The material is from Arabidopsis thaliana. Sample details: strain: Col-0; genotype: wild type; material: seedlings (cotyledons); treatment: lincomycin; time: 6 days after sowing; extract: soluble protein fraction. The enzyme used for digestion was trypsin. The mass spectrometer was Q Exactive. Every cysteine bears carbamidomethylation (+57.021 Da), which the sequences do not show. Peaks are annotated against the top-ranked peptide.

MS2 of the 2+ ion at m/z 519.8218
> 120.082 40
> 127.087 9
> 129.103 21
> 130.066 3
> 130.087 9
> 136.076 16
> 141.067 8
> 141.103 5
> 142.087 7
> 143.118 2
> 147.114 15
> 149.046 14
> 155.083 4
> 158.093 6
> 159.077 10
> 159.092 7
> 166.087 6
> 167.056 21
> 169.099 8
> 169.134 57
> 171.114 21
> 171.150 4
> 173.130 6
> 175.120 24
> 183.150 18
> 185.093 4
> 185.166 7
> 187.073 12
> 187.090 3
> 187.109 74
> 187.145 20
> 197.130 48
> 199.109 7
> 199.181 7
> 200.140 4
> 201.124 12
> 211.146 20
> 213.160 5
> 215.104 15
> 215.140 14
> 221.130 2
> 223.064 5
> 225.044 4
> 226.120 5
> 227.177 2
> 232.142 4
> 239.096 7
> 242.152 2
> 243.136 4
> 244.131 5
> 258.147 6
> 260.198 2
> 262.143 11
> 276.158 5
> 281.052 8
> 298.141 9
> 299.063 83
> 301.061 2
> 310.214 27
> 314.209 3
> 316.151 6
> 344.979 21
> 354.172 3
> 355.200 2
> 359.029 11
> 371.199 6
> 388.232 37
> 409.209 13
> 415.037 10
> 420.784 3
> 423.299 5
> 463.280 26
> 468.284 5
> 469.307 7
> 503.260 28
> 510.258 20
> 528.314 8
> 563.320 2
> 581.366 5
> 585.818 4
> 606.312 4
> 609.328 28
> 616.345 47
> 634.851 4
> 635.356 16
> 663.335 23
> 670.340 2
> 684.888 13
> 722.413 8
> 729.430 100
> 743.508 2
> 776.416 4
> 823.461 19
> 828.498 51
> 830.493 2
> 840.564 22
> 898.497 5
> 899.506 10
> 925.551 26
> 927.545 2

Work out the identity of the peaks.
175.120,y1 +R
388.232,y4 +GGV
503.260,y5 +D
616.345,y6 +L
729.430,y7 +L
828.498,y8 +V
925.551,y9 +P
463.280,y9 2+
211.146,b2 +IP
310.214,b3 +V
423.299,b4 +L
158.093,y1-NH3
183.150,a2

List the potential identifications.
IPVLLDGGVR (prob. 0.99)

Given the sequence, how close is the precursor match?
The computed m/z is 519.8189; the error is therefore +5.5 ppm.

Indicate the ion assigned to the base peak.
m/z 729.430, ion y7, the last 7 residues (LLDGGVR), charge 1+.

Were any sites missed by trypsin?
Missed sites: 0.

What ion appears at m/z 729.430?
m/z 729.430 is y7: the last 7 residues (LLDGGVR), charge 1+.